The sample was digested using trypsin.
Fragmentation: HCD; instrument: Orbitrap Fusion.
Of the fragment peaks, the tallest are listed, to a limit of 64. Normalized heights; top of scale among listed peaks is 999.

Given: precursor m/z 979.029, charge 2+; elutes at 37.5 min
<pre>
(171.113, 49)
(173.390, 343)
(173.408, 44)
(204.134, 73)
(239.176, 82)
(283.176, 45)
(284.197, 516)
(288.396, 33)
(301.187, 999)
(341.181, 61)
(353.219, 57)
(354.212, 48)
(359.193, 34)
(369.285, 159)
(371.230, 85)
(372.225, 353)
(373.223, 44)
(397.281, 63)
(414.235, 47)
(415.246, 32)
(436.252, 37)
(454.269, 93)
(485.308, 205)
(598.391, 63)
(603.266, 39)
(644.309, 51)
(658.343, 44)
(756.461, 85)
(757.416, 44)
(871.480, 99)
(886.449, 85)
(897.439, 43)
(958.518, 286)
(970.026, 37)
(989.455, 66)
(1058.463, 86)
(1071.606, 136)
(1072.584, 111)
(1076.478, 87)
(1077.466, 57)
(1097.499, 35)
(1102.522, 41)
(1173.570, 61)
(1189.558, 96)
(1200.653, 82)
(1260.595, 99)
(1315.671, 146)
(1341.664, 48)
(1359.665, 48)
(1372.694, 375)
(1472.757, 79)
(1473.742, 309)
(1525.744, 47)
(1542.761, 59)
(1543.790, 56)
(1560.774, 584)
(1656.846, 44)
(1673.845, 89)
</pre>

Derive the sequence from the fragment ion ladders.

Neutral mass 1956.043 Da (precursor m/z 979.029, 2+).

y ladder (C-terminus first), start = water + proton (19.018):
y2 204.134: +185.116 = tentatively G + K, order unknown
y3 301.187: +97.053 = P
y4 372.225: +71.038 = A
y5 485.308: +113.083 = L/I
y6 598.391: +113.083 = L/I
y8 756.461: +158.070 = tentatively A + S, or G + T, order unknown
y9 871.480: +115.019 = D
y10 958.518: +87.038 = S
y11 1071.606: +113.088 = L/I
y12 1200.653: +129.047 = E
y13 1315.671: +115.018 = D
y14 1372.694: +57.023 = G
y15 1473.742: +101.048 = T
y16 1560.774: +87.032 = S
y17 1673.845: +113.071 = L/I
What is left from the last y ion to MH+: 283.21 = a gap (residues unknown)

The b series is read from the N-terminus and starts from a proton (1.007):
b2 171.113: +170.106 = tentatively A + V, or G + L/I, order unknown
b3 284.197: +113.084 = L/I
b4 397.281: +113.084 = L/I
b ion 757.416: +360.135 = a gap (residues unknown)
b ion 886.449: +129.033 = E
b ion 1359.665: +473.216 = a gap (residues unknown)
b ion 1472.757: +113.092 = L/I

These singly charged ions give only part of the sequence: {170.106}LLSTGDELSD{158.070}LLAP{185.116}. Leu and Ile weigh the same, so both are written L.

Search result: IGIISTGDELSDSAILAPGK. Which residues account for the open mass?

IG weighs 170.106, for the gap of 170.106.
SA weighs 158.069, for the gap of 158.070.
GK weighs 185.116, for the gap of 185.116.
Calculated mass 1956.042 Da; observed 1956.043 Da.

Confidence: secure, 99%
Matched peaks:
204.134,y2
301.187,y3
372.225,y4
485.308,y5
598.391,y6
756.461,y8
871.480,y9
958.518,y10
1071.606,y11
1200.653,y12
1315.671,y13
658.343,y13 2+
1372.694,y14
1473.742,y15
1560.774,y16
1673.845,y17
171.113,b2
284.197,b3
397.281,b4
757.416,b8
886.449,b9
1359.665,b14
1472.757,b15
283.176,y3-H2O
354.212,y4-H2O
1542.761,y16-H2O
1341.664,b14-H2O
369.285,a4
970.026,prec-H2O 2+
359.193,internal ISTG
371.230,internal GIIS